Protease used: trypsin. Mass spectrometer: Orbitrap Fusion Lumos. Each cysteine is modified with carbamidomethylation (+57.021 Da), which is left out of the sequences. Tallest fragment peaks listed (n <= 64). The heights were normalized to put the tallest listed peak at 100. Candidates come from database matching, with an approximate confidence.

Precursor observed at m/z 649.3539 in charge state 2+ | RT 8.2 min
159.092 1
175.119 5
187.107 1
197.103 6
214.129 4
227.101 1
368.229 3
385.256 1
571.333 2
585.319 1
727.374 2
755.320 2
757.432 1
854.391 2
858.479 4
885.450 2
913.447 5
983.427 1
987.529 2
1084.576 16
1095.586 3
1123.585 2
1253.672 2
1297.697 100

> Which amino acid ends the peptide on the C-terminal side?
That is arginine (R).

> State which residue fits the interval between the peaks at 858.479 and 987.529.
A difference of 129.050 is observed; it matches glutamate (E), residue mass 129.043.

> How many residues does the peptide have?
The peptide is 11 residues long.

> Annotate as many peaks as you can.
parent (1297.697), y9 (1084.576), b2-NH3 (197.103), y1 (175.119), b8 (913.447), b2 (214.129), y7 (858.479), y3-NH3 (368.229), a10 (1095.586), b10 (1123.585), b7 (727.374), a8 (885.450), y8 (987.529), y4 (571.333), y3 (385.256), y6 (757.432), immonium W (159.092)

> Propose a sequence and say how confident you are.
GRPETSVWPLR (confidence 0.99)

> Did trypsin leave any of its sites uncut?
Count: 0.

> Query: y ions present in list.
y1, y3, y4, y6, y7, y8 and y9.

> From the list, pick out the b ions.
b2, b7, b8 and b10.